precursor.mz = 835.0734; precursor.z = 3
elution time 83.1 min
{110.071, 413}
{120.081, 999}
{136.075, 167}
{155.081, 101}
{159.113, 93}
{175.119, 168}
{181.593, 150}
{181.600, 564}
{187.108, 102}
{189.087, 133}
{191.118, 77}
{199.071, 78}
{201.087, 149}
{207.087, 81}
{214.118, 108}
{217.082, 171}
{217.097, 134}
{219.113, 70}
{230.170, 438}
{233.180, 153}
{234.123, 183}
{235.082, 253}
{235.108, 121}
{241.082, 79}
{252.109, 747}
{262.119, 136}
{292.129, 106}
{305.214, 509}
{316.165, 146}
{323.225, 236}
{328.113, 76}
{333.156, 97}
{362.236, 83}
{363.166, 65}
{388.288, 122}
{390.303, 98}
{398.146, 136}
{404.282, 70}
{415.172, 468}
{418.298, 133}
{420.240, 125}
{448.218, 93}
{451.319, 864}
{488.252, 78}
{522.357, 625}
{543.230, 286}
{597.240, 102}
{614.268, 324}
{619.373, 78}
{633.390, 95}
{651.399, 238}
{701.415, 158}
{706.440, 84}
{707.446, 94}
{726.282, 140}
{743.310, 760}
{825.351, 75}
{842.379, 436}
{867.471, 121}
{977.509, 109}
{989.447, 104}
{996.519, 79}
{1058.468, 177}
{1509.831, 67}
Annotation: 110.07 -> immonium H, 120.08 -> immonium F, 136.08 -> immonium Y, 159.11 -> int. SV-CO, 187.11 -> int. SV, 189.09 -> int. ES-CO, 191.12 -> int. FA-CO, 199.07 -> int. ES-H2O, 201.09 -> int. AE, 214.12 -> int. VN, 217.08 -> int. ES, 217.10 -> int. FS-H2O, 219.11 -> int. FA, 234.12 -> int. NF-CO, 235.08 -> b2-NH3, 235.11 -> int. FS, 252.11 -> b2, 262.12 -> int. NF, 292.13 -> int. YQ, 305.21 -> intact tag, 333.16 -> int. NFA, 363.17 -> int. YQA, 398.15 -> b3-NH3, 415.17 -> b3, 448.22 -> int. FSVN, 451.32 -> y1, 522.36 -> y2, 543.23 -> b4, 597.24 -> b5-NH3, 614.27 -> b5, 633.39 -> y3-H2O, 651.40 -> y3, 726.28 -> b6-NH3, 743.31 -> b6, 825.35 -> b7-NH3, 842.38 -> b7, 867.47 -> y5, 989.45 -> b8, 996.52 -> y6, 1058.47 -> b9-H2O
Interpretation: NHYQAEVFSVNFAESEEAK(tmtpro)
Posterior probability: 0.99
Could also be: none
PTMs: a TMTpro tag on K19 | Theoretical neutral mass: 2502.1988 Da | Mass error: -0.2 ppm | Share of listed intensity explained: 74% | Cleavages seen: 12 of 18 | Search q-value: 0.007

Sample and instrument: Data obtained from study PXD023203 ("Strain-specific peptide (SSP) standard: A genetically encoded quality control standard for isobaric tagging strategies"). Organism(s): Mus musculus. Recorded for this sample: material: liver; mixed channels: liver from 8 mouse strains (129S1/SvImJ, A/J, C57BL/6J, CAST/EiJ, NOD/ShiLtJ, NZO/HlLtJ, PWK/PhJ, WSB/EiJ). Enzymatic digestion was performed using trypsin. Instrument: Orbitrap Eclipse, HCD.